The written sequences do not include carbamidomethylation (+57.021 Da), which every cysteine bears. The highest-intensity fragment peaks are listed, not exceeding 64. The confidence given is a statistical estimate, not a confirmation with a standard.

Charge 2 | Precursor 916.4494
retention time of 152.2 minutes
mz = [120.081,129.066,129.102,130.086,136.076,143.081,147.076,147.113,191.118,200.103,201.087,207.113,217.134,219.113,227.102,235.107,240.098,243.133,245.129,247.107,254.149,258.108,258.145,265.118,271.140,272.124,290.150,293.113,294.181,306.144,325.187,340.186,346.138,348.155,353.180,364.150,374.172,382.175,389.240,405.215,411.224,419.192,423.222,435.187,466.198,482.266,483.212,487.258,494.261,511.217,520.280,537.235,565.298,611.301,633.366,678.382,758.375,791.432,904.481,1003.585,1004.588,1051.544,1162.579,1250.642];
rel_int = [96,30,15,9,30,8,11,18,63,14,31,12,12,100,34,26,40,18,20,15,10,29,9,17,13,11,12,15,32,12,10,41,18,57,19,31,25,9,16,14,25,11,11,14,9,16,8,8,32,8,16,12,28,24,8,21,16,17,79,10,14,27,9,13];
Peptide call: FAEYAAQFPELAAEFK (confidence 99%)
PTMs: none; Mass error: +0.8 ppm; Intensity explained: 77%; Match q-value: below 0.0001; Protein: Transketolase (tktA, B4EUH6); Location: 311-326; Taxon: Proteus mirabilis; Residues whose order the peaks leave open: F1-A2, A6-Q7, P9-E10
Marked peaks: 120.081 = immonium F | 129.102 = y1-H2O | 130.086 = y1-NH3 | 136.076 = immonium Y | 143.081 = internal-AA | 147.113 = y1 | 191.118 = a2 | 200.103 = internal-AQ | 201.087 = internal-AE | 207.113 = internal-YA-CO | 217.134 = internal-FP-CO | 219.113 = b2 | 227.102 = internal-PE | 235.107 = internal-YA | 243.133 = internal-EL | 245.129 = internal-FP | 265.118 = internal-EY-CO | 271.140 = internal-AAQ | 272.124 = internal-AAE | 293.113 = internal-EY | 294.181 = y2 | 306.144 = internal-YAA | 340.186 = internal-PEL | 346.138 = internal-AEY-H2O | 348.155 = b3 | 364.150 = internal-AEY | 374.172 = internal-FPE | 405.215 = y3-H2O | 411.224 = internal-PELA | 419.192 = internal-AAEF | 423.222 = y3 | 435.187 = internal-AEYA | 487.258 = internal-FPEL | 494.261 = y4 | 511.217 = b4 | 565.298 = y5 | 611.301 = internal-PELAAE | 678.382 = y6 | 904.481 = y8 | 1051.544 = y9 | 1162.579 = y10-NH3 | 1250.642 = y11
Probable co-eluting peptide: EQLEDNVVLGTLMLEK, charge 2, m/z 915.98; its peaks: 258.108 = b2 | 389.240 = y3 | 520.280 = y4 | 633.366 = y5 | 791.432 = y7 | 1003.585 = y9

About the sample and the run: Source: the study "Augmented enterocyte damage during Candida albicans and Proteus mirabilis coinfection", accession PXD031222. Species in the dataset: Candida albicans and Proteus mirabilis HI4320. Recorded for this sample: strain: HI4320; medium: KBM cell culture medium; treatment: none (unconditioned medium); time: 5 h. The digestion used trypsin. Mass spectrometer: Q Exactive HF.